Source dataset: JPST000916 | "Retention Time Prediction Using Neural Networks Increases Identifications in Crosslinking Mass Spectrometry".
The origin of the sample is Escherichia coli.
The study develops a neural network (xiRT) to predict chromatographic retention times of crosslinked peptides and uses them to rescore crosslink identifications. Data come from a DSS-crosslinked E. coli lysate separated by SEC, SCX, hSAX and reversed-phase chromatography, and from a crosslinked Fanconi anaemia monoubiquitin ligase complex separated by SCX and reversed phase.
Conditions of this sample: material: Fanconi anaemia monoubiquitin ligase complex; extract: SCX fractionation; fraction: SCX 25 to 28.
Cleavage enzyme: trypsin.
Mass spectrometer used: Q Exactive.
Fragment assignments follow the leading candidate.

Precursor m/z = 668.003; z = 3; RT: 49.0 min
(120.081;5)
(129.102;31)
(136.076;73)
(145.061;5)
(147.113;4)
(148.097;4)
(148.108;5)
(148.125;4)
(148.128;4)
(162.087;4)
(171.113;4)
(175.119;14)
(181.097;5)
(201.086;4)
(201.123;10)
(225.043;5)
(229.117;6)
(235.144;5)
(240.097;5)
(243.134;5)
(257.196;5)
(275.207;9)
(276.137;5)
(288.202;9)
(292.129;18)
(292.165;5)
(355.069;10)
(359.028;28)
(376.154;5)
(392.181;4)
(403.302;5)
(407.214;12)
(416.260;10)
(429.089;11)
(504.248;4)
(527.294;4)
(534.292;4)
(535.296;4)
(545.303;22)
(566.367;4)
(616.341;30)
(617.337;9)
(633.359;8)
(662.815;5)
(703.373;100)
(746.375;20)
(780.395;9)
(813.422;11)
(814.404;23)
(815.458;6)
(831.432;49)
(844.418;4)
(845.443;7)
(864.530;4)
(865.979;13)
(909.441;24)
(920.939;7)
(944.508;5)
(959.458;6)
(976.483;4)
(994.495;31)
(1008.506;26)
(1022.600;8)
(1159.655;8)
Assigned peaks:
* 136.076 = Imm-Y
* 175.119 = y1
* 201.086 = internal AE
* 201.123 = a2
* 229.117 = b2
* 243.134 = internal IE
* 276.137 = internal M[+15.9949]K
* 288.202 = y2
* 292.129 = internal YQ
* 376.154 = b3
* 392.181 = internal EYV
* 407.214 = y7-H2O(2+)
* 416.260 = y3
* 504.248 = b4
* 527.294 = y4-H2O
* 534.292 = internal KIEY
* 545.303 = y4
* 616.341 = y5
* 617.337 = b5
* 703.373 = y6
* 746.375 = b6
* 813.422 = y7-H2O
* 814.404 = y7-NH3
* 831.432 = y7
* 845.443 = b7-CH4SO
* 909.441 = b7
* 944.508 = b8-CH4SO
* 976.483 = y8-H2O
* 994.495 = y8
* 1008.506 = b8
Possible identities:
1. DLM[+15.9949]KIEYVYQSAEQLR	firm, 99%
Formula: C88H140N22O29S | Theoretical neutral mass: 2000.9877 Da | Intensity explained: 69% | Backbone bonds with an ion: 14 of 15 | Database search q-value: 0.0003 | Protein match: Glucose-1-phosphatase (agp, P19926) | Location: 355-370 | Organism: Escherichia coli | Residues the ladder does not order: D1-L2